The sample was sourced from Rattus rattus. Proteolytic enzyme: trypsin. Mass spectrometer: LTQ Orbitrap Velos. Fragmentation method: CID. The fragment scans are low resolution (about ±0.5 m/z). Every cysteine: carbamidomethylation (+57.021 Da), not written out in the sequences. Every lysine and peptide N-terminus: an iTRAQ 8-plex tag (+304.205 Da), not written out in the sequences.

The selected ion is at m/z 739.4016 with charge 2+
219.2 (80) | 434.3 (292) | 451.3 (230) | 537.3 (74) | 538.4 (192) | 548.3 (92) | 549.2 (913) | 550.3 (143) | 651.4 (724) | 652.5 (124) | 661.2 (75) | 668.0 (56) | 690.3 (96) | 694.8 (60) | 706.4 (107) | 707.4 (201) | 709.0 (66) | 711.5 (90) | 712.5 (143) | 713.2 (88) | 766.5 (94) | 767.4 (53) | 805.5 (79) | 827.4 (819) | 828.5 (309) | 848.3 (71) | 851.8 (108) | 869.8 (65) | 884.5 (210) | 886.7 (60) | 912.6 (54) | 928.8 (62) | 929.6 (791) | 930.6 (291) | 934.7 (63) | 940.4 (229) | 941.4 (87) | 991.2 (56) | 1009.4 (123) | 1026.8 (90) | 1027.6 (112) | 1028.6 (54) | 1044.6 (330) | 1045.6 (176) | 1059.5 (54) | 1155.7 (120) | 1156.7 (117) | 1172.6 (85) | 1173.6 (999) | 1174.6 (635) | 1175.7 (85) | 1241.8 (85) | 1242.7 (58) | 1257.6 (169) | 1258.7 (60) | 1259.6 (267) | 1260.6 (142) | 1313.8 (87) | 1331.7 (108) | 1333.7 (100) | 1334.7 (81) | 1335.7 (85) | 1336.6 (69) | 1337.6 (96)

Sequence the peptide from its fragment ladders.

The neutral mass of the precursor (m/z 739.4016, 2+) is 1476.789 Da.

With water plus a proton (19.018) as the starting point, the y ladder from the C-terminus reads:
y1 451.3: +432.3 = K(+304.21)
y2 538.4: +87.1 = S
y3 651.4: +113.0 = L/I
y4 766.5: +115.1 = D
y5 929.6: +163.1 = Y
y6 1044.6: +115.0 = D
Subtracting the last y ion from MH+: 433.2 = E with the terminal +304.21

b series, read from the N-terminus, starting from a proton (1.007):
b1 434.3: +433.3 = E with the terminal +304.21
b2 549.2: +114.9 = D
b3 712.5: +163.3 = Y
b4 827.4: +114.9 = D
b5 940.4: +113.0 = L/I
b6 1027.6: +87.2 = S
Taking water and the last b ion from MH+ leaves 432.2 = K(+304.21)

Peptide matched to the spectrum: EDYDLSK, computed mass 1476.792 Da. The masses do not tell L from I, so that choice is not read from the ladders.

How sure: 99%
Matched peaks:
434.3  b1+
451.3  y1+
538.4  y2+
549.2  b2+
550.3  b2+ isotope
651.4  y3+
652.5  y3+ isotope
712.5  b3+
766.5  y4+
767.4  y4+ isotope
827.4  b4+
828.5  b4+ isotope
929.6  y5+
930.6  y5+ isotope
940.4  b5+
941.4  b5+ isotope
1009.4  b6-H2O+
1027.6  b6+
1028.6  b6+ isotope
1044.6  y6+
1045.6  y6+ isotope